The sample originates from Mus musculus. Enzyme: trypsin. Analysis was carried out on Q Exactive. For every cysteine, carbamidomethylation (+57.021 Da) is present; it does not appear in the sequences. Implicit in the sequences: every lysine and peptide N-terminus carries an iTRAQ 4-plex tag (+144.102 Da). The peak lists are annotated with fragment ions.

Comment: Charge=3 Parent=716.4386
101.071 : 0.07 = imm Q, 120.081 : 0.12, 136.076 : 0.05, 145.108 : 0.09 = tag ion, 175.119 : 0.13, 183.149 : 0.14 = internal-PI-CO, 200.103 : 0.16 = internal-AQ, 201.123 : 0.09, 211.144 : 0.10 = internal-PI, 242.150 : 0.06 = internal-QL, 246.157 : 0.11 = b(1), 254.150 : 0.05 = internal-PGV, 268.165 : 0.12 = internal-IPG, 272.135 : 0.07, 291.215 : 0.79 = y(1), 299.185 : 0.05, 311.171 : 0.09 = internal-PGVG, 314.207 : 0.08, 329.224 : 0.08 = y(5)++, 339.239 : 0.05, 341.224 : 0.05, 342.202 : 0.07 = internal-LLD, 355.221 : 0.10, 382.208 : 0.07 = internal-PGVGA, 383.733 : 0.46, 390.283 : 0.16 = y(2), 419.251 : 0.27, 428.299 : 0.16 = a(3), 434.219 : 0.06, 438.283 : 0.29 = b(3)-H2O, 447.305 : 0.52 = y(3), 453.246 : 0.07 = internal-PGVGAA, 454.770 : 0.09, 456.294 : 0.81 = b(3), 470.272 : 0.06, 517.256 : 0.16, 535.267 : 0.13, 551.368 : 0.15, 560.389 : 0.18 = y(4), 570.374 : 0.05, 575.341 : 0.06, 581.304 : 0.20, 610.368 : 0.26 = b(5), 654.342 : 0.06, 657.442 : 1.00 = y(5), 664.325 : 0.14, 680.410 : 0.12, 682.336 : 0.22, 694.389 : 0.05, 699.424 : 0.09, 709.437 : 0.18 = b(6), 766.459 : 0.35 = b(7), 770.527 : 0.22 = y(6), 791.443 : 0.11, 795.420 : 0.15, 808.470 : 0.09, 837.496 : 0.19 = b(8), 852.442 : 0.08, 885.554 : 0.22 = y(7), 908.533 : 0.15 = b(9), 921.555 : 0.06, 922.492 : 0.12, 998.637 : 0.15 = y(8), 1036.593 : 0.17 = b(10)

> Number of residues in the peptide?
19 amino acid residues.

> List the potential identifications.
TPIPGVGAAQLLDLPLGVK (secure)

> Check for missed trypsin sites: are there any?
Zero missed sites.